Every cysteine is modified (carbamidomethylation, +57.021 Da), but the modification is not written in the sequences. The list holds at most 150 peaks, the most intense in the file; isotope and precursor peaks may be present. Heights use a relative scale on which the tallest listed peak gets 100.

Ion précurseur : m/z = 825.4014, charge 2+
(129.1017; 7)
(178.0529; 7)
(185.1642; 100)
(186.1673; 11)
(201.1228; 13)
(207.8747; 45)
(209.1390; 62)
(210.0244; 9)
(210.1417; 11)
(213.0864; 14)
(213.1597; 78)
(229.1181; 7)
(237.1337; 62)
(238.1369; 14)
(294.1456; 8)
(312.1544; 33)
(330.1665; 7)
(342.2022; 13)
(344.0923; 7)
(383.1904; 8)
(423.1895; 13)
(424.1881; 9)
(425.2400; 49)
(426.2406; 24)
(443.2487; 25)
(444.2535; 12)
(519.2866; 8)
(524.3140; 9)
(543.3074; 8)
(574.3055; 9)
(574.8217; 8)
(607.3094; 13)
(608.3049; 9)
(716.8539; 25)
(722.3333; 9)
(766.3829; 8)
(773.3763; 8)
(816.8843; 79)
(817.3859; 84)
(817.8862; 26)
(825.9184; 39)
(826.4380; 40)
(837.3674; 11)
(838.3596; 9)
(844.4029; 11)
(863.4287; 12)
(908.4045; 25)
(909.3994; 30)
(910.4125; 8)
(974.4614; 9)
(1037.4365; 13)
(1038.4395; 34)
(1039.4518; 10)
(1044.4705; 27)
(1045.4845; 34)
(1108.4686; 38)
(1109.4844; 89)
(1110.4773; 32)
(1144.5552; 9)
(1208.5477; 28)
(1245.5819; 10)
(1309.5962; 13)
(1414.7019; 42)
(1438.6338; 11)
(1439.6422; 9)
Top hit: LVETVAEADDALM[+15.9949]EK (prob. 0.99)
Formula: C69H116N16O28S; Theoretical neutral mass: 1648.7866 Da; Share of listed intensity explained: 45%; Bond coverage: 10 of 14; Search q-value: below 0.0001; Observed mass: 1648.788 Da
Fragment ions:
a2 185.1642
p-NH3^2 13C 817.3859
p-NH3^2 816.8843
b2 213.1597
b4-H2O 425.2400
y10 1108.4686
int(VET-H2O) 312.1544
p-NH3^2 13C2 817.8862
y8 908.4045
b4 443.2487
b4-H2O 13C 426.2406
b3 342.2022
y5 607.3094
y3 423.1895
y9 1037.4365
b4 13C 444.2535
y8-CH4SO 844.4029
y7 837.3674
a2 13C 186.1673
b5-H2O 524.3140
y6 722.3333
int(VET) 330.1665
y1-H2O 129.1017

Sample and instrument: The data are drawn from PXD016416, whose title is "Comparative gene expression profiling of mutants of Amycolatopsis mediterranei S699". Source organism: Amycolatopsis mediterranei S699. Experimental condition: material: cells. Digest: trypsin. The mass spectrometer used for acquisition was Q Exactive.